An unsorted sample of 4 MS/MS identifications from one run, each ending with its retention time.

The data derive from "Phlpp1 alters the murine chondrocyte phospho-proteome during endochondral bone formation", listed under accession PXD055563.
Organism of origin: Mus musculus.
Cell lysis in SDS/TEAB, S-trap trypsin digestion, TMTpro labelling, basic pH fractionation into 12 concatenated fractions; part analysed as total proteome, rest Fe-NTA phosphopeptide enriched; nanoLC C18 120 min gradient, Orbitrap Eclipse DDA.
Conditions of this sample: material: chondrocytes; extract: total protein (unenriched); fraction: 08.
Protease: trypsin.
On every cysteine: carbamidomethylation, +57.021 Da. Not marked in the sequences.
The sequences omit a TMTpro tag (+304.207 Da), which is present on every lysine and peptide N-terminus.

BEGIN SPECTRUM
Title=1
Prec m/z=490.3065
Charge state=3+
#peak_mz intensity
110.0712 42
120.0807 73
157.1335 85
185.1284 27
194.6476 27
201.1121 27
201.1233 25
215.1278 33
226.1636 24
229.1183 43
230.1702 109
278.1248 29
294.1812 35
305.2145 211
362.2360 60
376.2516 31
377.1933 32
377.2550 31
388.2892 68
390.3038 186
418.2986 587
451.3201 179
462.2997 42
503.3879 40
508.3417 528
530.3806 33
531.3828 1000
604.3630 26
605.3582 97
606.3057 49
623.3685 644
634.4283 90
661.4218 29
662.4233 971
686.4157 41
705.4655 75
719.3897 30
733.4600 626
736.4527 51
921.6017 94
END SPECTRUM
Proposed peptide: ILMAIN[Deamidated]GK (99%)
Fragment matches: y1 = 451.3201 | y1 2+ = 226.1636 | y2 = 508.3417 | y3 = 623.3685 | y4 = 736.4527 | b1 = 418.2986 | b2 = 531.3828 | b3 = 662.4233 | b4 = 733.4600 | y3-H2O = 605.3582 | a1 = 390.3038 | a2 = 503.3879 | a3 = 634.4283 | a4 = 705.4655 | int AI-CO = 157.1335 | int AI = 185.1284 | int IN[Deamidated]-CO = 201.1233 | int IN[Deamidated] = 229.1183 | cleaved tag = 305.2145
Retention time: 101.9 min

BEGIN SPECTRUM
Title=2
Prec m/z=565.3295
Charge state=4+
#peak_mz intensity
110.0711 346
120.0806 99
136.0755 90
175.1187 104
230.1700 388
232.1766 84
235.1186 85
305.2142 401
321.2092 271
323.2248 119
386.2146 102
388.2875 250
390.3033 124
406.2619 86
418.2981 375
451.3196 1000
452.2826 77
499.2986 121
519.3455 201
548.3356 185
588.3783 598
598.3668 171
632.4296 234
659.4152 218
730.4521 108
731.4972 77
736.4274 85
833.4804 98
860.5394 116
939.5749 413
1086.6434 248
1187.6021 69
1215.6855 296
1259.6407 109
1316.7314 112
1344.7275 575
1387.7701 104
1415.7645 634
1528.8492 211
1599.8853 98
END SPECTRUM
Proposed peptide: KSN[Deamidated]FEEALAAHK (98%)
Fragment matches: y1 = 451.3196 | y2 = 588.3783 | y3 = 659.4152 | y4 = 730.4521 | b3 = 939.5749 | b4 = 1086.6434 | b5 = 1215.6855 | b6 = 1344.7275 | b7 = 1415.7645 | b8 = 1528.8492 | b9 = 1599.8853 | a6 = 1316.7314 | a7 = 1387.7701 | imm(H) = 110.0711 | imm(F) = 120.0806 | cleaved tag = 305.2142
Retention time: 75.7 min

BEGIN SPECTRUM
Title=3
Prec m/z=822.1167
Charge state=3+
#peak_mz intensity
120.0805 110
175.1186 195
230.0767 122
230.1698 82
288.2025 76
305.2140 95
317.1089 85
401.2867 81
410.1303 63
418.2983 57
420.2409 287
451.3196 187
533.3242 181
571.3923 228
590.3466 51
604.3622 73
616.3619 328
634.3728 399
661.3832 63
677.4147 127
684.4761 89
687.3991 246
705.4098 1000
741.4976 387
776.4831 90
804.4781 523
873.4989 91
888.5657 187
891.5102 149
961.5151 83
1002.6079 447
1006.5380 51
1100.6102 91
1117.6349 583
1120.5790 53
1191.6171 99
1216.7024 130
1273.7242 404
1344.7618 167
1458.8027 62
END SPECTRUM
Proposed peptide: DLTAVSN[Deamidated]NAGVDNFGLGLLLR (95%)
Fragment matches: y1 = 175.1186 | y2 = 288.2025 | y3 = 401.2867 | y5 = 571.3923 | y6 = 684.4761 | y7 = 741.4976 | y8 = 888.5657 | y9 = 1002.6079 | y10 = 1117.6349 | y11 = 1216.7024 | y12 = 1273.7242 | y13 = 1344.7618 | y14 = 1458.8027 | b1 = 420.2409 | b2 = 533.3242 | b3 = 634.3728 | b4 = 705.4098 | b5 = 804.4781 | b6 = 891.5102 | b7 = 1006.5380 | b8 = 1120.5790 | b9 = 1191.6171 | y10-NH3 = 1100.6102 | b3-H2O = 616.3619 | b4-H2O = 687.3991 | b6-H2O = 873.4989 | a4 = 677.4147 | a5 = 776.4831 | int N[Deamidated]N = 230.0767 | int SN[Deamidated]N = 317.1089 | imm(F) = 120.0805 | cleaved tag = 305.2140
Retention time: 123.8 min

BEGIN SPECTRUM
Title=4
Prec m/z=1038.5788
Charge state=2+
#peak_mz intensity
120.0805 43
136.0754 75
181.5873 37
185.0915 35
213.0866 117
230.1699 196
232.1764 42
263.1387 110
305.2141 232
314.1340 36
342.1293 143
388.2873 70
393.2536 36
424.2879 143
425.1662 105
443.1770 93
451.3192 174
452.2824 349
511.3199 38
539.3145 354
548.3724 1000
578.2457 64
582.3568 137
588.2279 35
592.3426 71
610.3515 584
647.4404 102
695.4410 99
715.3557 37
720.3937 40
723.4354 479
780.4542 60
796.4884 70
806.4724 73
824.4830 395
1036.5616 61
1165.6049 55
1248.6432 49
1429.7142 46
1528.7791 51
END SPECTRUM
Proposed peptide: FSALTPDETYVPK (99%)
Fragment matches: y1 = 451.3192 | y2 = 548.3724 | y3 = 647.4404 | b1 = 452.2824 | b2 = 539.3145 | b3 = 610.3515 | b4 = 723.4354 | b5 = 824.4830 | b7 = 1036.5616 | b8 = 1165.6049 | b10 = 1429.7142 | b11 = 1528.7791 | b3-H2O = 592.3426 | b5-H2O = 806.4724 | b9-H2O = 1248.6432 | a1 = 424.2879 | a2 = 511.3199 | a3 = 582.3568 | a4 = 695.4410 | a5 = 796.4884 | int PD-CO = 185.0915 | int PD = 213.0866 | int YV = 263.1387 | int TPD = 314.1340 | int PDE = 342.1293 | int TPDE = 443.1770 | imm(F) = 120.0805 | imm(Y) = 136.0754 | cleaved tag = 305.2141
Retention time: 94.3 min